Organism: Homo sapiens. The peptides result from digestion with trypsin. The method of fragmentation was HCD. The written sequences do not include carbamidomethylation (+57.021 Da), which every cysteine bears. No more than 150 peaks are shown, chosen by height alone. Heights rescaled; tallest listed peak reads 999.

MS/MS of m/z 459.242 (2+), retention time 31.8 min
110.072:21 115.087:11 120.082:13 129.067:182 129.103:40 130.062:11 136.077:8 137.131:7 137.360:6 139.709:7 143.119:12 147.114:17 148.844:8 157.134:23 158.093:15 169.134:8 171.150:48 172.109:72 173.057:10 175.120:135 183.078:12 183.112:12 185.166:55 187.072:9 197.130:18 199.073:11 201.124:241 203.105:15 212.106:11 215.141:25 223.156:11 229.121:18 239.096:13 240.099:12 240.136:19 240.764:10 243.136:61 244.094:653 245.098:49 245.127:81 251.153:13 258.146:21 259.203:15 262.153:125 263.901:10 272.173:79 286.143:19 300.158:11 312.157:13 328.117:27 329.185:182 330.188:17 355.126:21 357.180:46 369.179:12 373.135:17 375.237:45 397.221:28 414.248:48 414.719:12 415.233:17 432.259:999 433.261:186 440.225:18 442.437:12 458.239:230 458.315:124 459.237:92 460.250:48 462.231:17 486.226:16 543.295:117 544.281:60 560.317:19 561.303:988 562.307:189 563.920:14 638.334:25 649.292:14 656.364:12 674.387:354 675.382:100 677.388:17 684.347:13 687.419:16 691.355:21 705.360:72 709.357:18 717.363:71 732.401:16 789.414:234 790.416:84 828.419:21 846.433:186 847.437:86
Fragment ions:
175.120,y1
262.153,y2
375.237,y3
432.259,y4
561.303,y5
674.387,y6
789.414,y7
846.433,y8
129.067,b2
244.094,b3
357.180,b4
486.226,b5
158.093,y1-NH3
245.127,y2-NH3
414.248,y4-H2O
415.233,y4-NH3
543.295,y5-H2O
544.281,y5-NH3
329.185,y6-NH3²⁺
828.419,y8-H2O
414.719,y8-H2O²⁺
173.057,internal GD
183.112,internal LS-H2O
187.072,internal Q[+0.9840]G
201.124,internal LS
215.141,internal LQ[+0.9840]-CO
229.121,internal DL
240.136,internal GLS-H2O
243.136,internal LQ[+0.9840]
258.146,internal GLS
286.143,internal GDL
300.158,internal LQ[+0.9840]G
245.098,b3+i
433.261,y4+i
562.307,y5+i
790.416,y7+i
847.437,y8+i
Putative peptide: AGDLQ[+0.9840]GLSR
Conf.: confident, 99%
Not ruled out: none
PTMs: deamidation on Q5
Theoretical neutral mass: 916.4614 Da
Matched intensity: 77%
Neutral mass: 916.469 Da
Stretches of unproven order: none